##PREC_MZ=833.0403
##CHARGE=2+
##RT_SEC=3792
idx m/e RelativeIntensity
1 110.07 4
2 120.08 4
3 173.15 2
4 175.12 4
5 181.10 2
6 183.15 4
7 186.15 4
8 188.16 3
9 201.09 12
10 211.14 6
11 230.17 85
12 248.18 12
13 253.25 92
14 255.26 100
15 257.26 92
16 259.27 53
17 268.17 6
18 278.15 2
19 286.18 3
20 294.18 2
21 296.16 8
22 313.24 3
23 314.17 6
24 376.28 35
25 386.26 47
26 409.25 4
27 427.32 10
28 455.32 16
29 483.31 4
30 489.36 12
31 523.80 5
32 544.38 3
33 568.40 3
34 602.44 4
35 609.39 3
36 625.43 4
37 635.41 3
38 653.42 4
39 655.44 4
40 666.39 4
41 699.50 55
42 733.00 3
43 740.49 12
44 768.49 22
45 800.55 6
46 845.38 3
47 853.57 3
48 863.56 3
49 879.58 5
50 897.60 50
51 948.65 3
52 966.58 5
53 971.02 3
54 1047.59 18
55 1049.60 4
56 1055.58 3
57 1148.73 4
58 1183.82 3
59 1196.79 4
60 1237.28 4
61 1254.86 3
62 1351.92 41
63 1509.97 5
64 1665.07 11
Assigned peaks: 201.09 is b2 | 230.17 is intact tag | 286.18 is a3 | 296.16 is b3-H2O | 314.17 is b3 | 376.28 is y1 | 409.25 is internal-PTPL | 489.36 is y2 | 568.40 is internal-LPK[TMT6plex] | 602.44 is y3 | 653.42 is internal-PK[TMT6plex]PT | 655.44 is internal-SLPK[TMT6plex] | 699.50 is y4 | 733.00 is y9²⁺ | 740.49 is a5 | 768.49 is b5 | 800.55 is y5 | 863.56 is internal-PK[TMT6plex]PTPL | 879.58 is y6-H2O | 897.60 is y6 | 966.58 is b7 | 1254.86 is y7 | 1351.92 is y8 | 1665.07 is precursor
What it could be: {"[Acetyl]-ASLPK[TMT6plex]PTPLLK[TMT6plex]": "very strong"}
Modifications: acetylation on the N-terminus, a TMT 6/10/11-plex tag on K5 and a TMT 6/10/11-plex tag on K11; Elemental formula: C73[13C]8H139N15[15N]2O19; Calculated mass: 1664.0642 Da; Error: +1.1 ppm; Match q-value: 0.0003; Organism: Pisum sativum; Neutral mass: 1664.066 Da; Order not fixed by the main ion series: A1-S2

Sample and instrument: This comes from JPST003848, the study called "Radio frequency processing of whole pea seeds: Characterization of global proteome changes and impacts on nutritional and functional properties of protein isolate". The sample is from Lathyrus oleraceus subsp. oleraceus. The proteins were cleaved with trypsin. MS instrument: Q Exactive.